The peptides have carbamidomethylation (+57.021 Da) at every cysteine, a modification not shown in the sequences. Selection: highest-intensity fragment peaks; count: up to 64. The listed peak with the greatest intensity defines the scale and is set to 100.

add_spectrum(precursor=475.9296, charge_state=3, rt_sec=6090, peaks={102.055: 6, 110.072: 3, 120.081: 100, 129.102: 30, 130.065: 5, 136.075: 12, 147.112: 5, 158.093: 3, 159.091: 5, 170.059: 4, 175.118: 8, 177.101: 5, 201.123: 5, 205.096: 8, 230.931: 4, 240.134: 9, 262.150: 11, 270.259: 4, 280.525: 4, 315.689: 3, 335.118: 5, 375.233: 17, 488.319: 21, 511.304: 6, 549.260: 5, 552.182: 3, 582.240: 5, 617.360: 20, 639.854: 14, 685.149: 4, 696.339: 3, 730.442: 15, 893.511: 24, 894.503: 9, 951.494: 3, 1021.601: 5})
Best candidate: FGAEKYLELLSR
Probability correct: 99%
Could also be: none in contention
Modified residues: none
Formula: C66H104N16O19
Monoisotopic mass: 1424.7664 Da
Error: +0.4 ppm
Bonds covered: 10 of 11
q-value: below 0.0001
Organism: Bacillus atrophaeus
Ion assignments: 175.118 -> y1 | 262.150 -> y2 | 375.233 -> y3 | 488.319 -> y4 | 617.360 -> y5 | 730.442 -> y6 | 893.511 -> y7 | 1021.601 -> y8 | 511.304 -> y8++ | 639.854 -> y11++ | 205.096 -> b2 | 696.339 -> b6 | 158.093 -> y1-NH3 | 177.101 -> a2 | 201.123 -> internal-LS | 102.055 -> E immonium | 120.081 -> F immonium | 136.075 -> Y immonium

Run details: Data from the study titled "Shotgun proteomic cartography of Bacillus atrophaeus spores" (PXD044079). Source species: Bacillus atrophaeus ATCC 9372. Spore proteins briefly migrated on SDS-PAGE, excised as a single band, trypsin digested, and analysed by LC-MS/MS on a Q Exactive HF. Recorded for this sample: strain: ATCC 9372; material: spores; extract: SDS-PAGE single band, trypsin digest. The digestion used trypsin. Note that the instrument was Q Exactive HF.